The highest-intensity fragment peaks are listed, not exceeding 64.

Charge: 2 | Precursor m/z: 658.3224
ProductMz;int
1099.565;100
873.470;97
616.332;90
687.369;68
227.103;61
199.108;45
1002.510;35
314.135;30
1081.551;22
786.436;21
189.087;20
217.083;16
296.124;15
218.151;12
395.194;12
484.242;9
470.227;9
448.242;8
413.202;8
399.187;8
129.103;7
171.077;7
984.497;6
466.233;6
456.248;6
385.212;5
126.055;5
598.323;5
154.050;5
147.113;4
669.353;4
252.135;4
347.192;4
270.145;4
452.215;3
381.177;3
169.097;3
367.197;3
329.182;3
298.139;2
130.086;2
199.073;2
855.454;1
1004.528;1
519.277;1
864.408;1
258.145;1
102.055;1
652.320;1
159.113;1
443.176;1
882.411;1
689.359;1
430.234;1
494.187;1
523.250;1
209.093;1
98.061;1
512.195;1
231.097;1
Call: SEPESVAPATEAK, 0.99
Chemical formula: C55H90N14O23; Theoretical neutral mass: 1314.6303 Da; Mass error: -0.1 ppm; Explained intensity: 92%; Bond coverage: 11 of 12; Measured neutral mass: 1314.630 Da; Residues the ladder does not order: S1-E2
Annotation: 102.055 = imm(E); 129.103 = y1-H2O; 130.086 = y1-NH3; 147.113 = y1; 169.097 = AP internal; 189.087 = a2; 199.073 = b2-H2O; 199.108 = EP-CO internal; 209.093 = EP-H2O internal; 217.083 = b2; 218.151 = y2; 227.103 = EP internal; 231.097 = TE internal; 252.135 = PAT-H2O internal; 258.145 = SVA internal; 270.145 = PAT internal; 296.124 = b3-H2O; 314.135 = b3; 329.182 = y3-H2O; 347.192 = y3; 385.212 = y8-NH3 2+; 399.187 = PATE internal; 413.202 = PESV internal; 430.234 = y4-H2O; 443.176 = b4; 448.242 = y4; 470.227 = PATEA internal; 484.242 = PESVA internal; 512.195 = b5-H2O; 519.277 = y5; 598.323 = y6-H2O; 616.332 = y6; 669.353 = y7-H2O; 687.369 = y7; 786.436 = y8; 855.454 = y9-H2O; 873.470 = y9; 984.497 = y10-H2O; 1002.510 = y10; 1081.551 = y11-H2O; 1099.565 = y11

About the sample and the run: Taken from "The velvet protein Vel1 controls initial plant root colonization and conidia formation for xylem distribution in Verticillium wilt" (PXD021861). The sample was obtained from Verticillium dahliae JR2. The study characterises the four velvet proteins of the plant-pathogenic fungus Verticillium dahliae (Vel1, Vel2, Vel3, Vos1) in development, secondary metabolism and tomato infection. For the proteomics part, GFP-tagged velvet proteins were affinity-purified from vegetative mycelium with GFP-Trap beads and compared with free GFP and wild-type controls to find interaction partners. Sample conditions: strain: JR2; material: mycelium; medium: potato dextrose medium; time: 72 h growth; extract: GFP-Trap affinity pull-down. For digestion, trypsin was used. Mass spectrometer used: Q Exactive HF. These are deconvoluted peaks, so an ion of higher charge, the precursor included, can appear at its 1+ m/z.